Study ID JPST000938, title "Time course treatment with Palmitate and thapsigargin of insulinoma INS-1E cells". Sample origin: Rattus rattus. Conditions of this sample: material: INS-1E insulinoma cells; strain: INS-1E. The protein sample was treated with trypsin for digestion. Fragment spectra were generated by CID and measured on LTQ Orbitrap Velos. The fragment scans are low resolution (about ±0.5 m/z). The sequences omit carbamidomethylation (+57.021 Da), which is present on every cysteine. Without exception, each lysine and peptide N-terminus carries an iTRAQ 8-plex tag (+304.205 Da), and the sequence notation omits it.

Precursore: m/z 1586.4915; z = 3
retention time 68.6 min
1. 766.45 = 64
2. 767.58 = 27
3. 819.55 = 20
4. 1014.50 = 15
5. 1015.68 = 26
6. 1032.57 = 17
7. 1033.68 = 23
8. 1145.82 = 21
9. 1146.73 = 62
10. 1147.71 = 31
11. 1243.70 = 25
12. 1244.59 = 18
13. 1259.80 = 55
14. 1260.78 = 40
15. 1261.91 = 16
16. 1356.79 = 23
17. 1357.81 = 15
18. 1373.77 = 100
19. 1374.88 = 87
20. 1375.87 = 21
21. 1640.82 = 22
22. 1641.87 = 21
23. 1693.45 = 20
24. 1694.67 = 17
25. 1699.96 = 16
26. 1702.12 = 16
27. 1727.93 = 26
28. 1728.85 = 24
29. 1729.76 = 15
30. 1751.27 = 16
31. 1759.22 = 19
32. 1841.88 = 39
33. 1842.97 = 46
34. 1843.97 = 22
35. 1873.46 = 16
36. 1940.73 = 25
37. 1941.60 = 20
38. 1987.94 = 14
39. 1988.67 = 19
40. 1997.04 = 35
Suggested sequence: THLYTLILNPDNSFEILVDQSVVNSGNLLNDM[+15.9949]TPPVNPSR (confidence 90%)
Mods: oxidation on M32; Formula: C202[13C]7H334N55[15N]O68S; Theoretical neutral mass: 4756.4325 Da; Matched intensity: 73%; From protein: Calnexin (Canx, P35565); Order taken from the database: T1-Y4, T5-L6, P10-N12, S13-V23, G26-L28, N30-D31, M32-T33, P34-R40
Labelled peaks:
1373.77 → b9
1374.88 → b9 isotope
766.45 → y7
1146.73 → b7
1259.80 → b8
1842.97 → y17 isotope
1260.78 → b8 isotope
1841.88 → y17
1147.71 → b7 isotope
767.58 → y7 isotope
1015.68 → b6-H2O
1727.93 → y16
1243.70 → y11
1728.85 → y16 isotope
1356.79 → y12
1033.68 → b6
1640.82 → y15
1641.87 → y15 isotope
819.55 → b4
1244.59 → y11 isotope
1699.96 → b12
1014.50 → y9
1357.81 → y12 isotope
1987.94 → b33-H2O^2 or b33-NH3^2